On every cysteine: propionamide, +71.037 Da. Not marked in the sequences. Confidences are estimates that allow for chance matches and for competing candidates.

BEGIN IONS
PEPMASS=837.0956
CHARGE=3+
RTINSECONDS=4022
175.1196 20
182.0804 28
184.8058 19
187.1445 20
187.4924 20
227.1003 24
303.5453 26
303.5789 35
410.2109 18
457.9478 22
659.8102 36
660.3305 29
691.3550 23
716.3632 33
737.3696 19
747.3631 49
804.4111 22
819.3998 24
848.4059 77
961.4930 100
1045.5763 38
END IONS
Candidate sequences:
#1 IPQSHIQQICETVLTSGEDLAR (90%)
Chemical formula: C106H177N31O37S
Precursor error: +0.3 ppm
Share of listed intensity explained: 49%
Protein's organism: Bos taurus
Precursor neutral mass: 2508.265 Da
Peak identities: 961.4930 -> y9, 848.4059 -> y8, 747.3631 -> y7, 1045.5763 -> b9, 660.3305 -> y6, 691.3550 -> int(PQSHIQ), 175.1196 -> y1

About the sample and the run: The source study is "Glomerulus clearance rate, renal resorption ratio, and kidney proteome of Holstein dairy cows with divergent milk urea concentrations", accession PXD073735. The sample was taken from Bos taurus. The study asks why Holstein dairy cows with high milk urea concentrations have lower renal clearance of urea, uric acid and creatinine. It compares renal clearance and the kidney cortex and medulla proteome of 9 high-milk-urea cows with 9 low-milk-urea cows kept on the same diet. The sample: strain: German Holstein; material: kidney cortex and medulla; medium: total mixed ration, 15% crude protein. The protein sample was treated with trypsin for digestion. Which instrument? Q Exactive HF.